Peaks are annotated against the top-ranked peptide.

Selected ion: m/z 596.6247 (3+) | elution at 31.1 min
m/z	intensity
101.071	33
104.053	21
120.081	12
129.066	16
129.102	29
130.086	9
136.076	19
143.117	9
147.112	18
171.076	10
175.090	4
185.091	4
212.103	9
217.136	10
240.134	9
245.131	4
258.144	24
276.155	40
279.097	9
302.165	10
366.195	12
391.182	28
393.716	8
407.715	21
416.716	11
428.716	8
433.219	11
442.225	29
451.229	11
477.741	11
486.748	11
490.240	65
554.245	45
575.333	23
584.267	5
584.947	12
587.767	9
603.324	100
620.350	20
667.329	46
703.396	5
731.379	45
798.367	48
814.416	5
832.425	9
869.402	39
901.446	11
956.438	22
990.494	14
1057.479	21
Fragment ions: 147.11 [y1 +K]; 276.16 [y2 +E]; 391.18 [y3 +D]; 554.25 [y4 +Y]; 667.33 [y5 +L]; 798.37 [y6 +M]; 869.40 [y7 +A]; 956.44 [y8 +S]; 1057.48 [y9 +T]; 433.22 [b3 +RFE]; 490.24 [b4 +G]; 603.32 [b5 +L]; 302.17 [b5 2+]; 731.38 [b6 +Q]; 366.20 [b6 2+]; 832.43 [b7 +T]; 416.72 [b7 2+]; 990.49 [b9 +SA]; 129.10 [y1-H2O]; 130.09 [y1-NH3]; 258.14 [y2-H2O]; 584.27 [y10-H2O 2+]; 814.42 [b7-H2O]; 407.72 [b7-H2O 2+]; 901.45 [b8-H2O]; 451.23 [b8-H2O 2+]; 486.75 [b9-H2O 2+]; 217.14 [int. ML-CO]; 245.13 [int. ML]; 279.10 [int. YD]; 101.07 [Imm-Q]; 104.05 [Imm-M]; 120.08 [Imm-F]; 136.08 [Imm-Y]
Peptide candidates: {"RFEGLQTSAMLYDEK": "near certain, 99%"}
Modified residues: none | Chemical formula: C78H122N20O26S | Monoisotopic mass: 1786.8560 Da | Share of listed intensity explained: 82%

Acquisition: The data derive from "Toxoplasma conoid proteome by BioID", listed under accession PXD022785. The sample is from Toxoplasma gondii RH. Recorded for this sample: strain: RH Δku80 TATi; material: tachyzoites; treatment: biotin; dose: 150 µM; time: 24 h; medium: ED1 medium in human foreskin fibroblasts; extract: streptavidin pulldown. The sample was digested using trypsin. The instrument in this experiment was Q Exactive.